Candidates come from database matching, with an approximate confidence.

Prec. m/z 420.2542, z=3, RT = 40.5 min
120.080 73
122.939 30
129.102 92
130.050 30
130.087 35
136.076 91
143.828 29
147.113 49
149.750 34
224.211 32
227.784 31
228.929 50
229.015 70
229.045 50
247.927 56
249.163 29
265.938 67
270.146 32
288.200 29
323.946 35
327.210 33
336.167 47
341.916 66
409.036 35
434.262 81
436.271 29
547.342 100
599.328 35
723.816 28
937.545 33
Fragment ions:
147.113 → y1+ +K
434.262 → y4+ +SSL
547.342 → y5+ +I
436.271 → b4+
599.328 → b5+ +Y
129.102 → y1-H2O+
130.087 → y1-NH3+
136.076 → immonium Y
Sequence: KVHAYIISSLK [99%]
Intensity explained: 36% | Bond coverage: 5 of 10 | Order not fixed by the main ion series: K1-A4, S8-L10

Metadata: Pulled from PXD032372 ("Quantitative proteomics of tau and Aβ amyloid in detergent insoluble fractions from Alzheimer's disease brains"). Sample organism: Homo sapiens. Sample conditions: material: frontal cortex; clinical group: Alzheimer's disease. Digested with Lys-N. The instrument in this experiment was Orbitrap Eclipse; ions were fragmented by HCD.